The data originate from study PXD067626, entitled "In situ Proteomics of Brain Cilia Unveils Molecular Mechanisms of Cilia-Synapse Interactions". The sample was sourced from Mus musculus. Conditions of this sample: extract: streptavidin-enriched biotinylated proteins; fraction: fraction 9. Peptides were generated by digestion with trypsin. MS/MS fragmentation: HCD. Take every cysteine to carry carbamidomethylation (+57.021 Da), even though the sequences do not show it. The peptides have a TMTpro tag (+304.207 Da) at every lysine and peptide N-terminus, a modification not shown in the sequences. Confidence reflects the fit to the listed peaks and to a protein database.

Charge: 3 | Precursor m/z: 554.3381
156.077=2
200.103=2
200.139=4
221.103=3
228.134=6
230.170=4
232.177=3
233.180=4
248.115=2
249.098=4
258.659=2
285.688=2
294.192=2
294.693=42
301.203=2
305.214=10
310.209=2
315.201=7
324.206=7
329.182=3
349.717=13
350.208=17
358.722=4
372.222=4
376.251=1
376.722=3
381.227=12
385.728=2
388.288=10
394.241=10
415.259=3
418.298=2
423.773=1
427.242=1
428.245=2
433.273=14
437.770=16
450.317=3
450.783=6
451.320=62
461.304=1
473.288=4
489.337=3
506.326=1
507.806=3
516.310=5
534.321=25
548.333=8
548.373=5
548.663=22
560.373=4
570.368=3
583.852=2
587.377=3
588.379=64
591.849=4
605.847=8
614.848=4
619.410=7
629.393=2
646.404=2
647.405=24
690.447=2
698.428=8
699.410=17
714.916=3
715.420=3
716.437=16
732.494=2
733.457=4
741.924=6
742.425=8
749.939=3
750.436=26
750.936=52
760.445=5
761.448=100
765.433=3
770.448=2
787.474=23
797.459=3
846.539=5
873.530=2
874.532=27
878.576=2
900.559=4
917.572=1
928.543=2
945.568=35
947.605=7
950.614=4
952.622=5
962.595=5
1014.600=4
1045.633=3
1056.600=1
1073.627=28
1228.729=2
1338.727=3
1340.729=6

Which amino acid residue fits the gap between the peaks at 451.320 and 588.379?
That is a gap of 137.059, so it matches histidine (H) (residue mass 137.059).

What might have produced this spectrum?
#1 QTLNIAQHK | firm

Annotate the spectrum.
- 451.32: y1
- 588.38: y2
- 294.69: y2²⁺
- 716.44: y3
- 358.72: y3²⁺
- 787.47: y4
- 394.24: y4²⁺
- 900.56: y5
- 450.78: y5²⁺
- 1014.60: y6
- 507.81: y6²⁺
- 1228.73: y8
- 433.27: b1
- 534.32: b2
- 647.41: b3
- 761.45: b4
- 874.53: b5
- 945.57: b6
- 1073.63: b7
- 605.85: b8²⁺
- 570.37: y2-H2O
- 698.43: y3-H2O
- 699.41: y3-NH3
- 350.21: y3-NH3²⁺
- 770.45: y4-NH3
- 385.73: y4-NH3²⁺
- 516.31: b2-H2O
- 629.39: b3-H2O
- 928.54: b6-NH3
- 1056.60: b7-NH3
- 506.33: a2
- 619.41: a3
- 733.46: a4
- 846.54: a5
- 917.57: a6
- 1045.63: a7
- 548.33: p-H2O³⁺
- 548.66: p-NH3³⁺
- 200.10: AQ internal
- 200.14: LN-CO internal
- 228.13: LN internal
- 329.18: TLN internal
- 305.21: whole tag

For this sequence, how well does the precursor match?
Calc. m/z 554.3379, error +0.4 ppm.

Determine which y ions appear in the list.
y1, y2, y3, y4, y5, y6 and y8.